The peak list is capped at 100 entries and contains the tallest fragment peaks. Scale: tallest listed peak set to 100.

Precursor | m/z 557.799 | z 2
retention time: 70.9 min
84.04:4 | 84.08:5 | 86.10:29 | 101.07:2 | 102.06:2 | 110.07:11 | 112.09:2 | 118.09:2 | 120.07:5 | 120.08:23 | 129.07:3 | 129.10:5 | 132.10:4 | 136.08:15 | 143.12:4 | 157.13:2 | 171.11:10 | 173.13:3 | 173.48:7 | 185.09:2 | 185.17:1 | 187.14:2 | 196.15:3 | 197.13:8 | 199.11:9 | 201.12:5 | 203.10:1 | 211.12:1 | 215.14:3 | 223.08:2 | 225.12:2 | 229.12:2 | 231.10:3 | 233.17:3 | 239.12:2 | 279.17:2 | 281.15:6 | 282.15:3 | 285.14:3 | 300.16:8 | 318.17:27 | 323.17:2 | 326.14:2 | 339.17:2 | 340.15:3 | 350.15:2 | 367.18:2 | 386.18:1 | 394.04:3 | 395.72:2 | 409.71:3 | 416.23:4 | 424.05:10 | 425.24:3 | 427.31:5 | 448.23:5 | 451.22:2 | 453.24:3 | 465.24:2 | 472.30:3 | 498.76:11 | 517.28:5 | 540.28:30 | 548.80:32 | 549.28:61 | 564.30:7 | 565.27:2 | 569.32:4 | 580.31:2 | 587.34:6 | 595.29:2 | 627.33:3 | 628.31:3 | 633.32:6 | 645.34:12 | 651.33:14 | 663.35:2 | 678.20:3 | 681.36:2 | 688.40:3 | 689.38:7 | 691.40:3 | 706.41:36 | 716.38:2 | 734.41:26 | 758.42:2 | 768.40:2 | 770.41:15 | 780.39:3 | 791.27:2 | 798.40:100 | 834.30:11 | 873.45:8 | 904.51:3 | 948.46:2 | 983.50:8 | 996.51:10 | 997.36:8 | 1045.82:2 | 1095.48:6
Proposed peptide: QIDIQTHFI
Confidence in the match: confident
Other contenders: -
Mods: none
Formula: C51H79N13O15
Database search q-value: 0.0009
Taxon: Homo sapiens
Peak assignments:
549.28: parent-NH3++
548.80: parent-H2O++
86.10: immonium L/I
120.08: immonium F
645.34: y5
110.07: immonium H
983.50: b8
873.45: y7
517.28: y4
132.10: y1
84.04: immonium Q-NH3
416.23: y3
453.24: b4-NH3
628.31: y5-NH3
409.71: b7-H2O++
627.33: y5-H2O
340.15: b3-NH3
758.42: y6
101.07: a1
225.12: b2-NH3
681.36: b6-H2O
279.17: y2
339.17: b3-H2O
580.31: b5-H2O
323.17: y5++
367.18: int(QTH)
386.18: int(THF)
Probably co-isolated: RM[+15.9949]FLSFPTT [z=2] - y1 120.07, y3 318.17, b3 451.22, y4 465.24, b4 564.30, b5 651.33, b6 798.40, b8 996.51

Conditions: Organism: Homo sapiens. Recorded for this sample: run type: fraction series; strain: SK-N-MC expressing HLA-A*02:01; material: cells; health: Ewing sarcoma; treatment: untreated; extract: HLA class I peptides (bb7.2 immunoprecipitation); fraction: 4. Protease digestion: not performed. Acquisition was done on Orbitrap Fusion.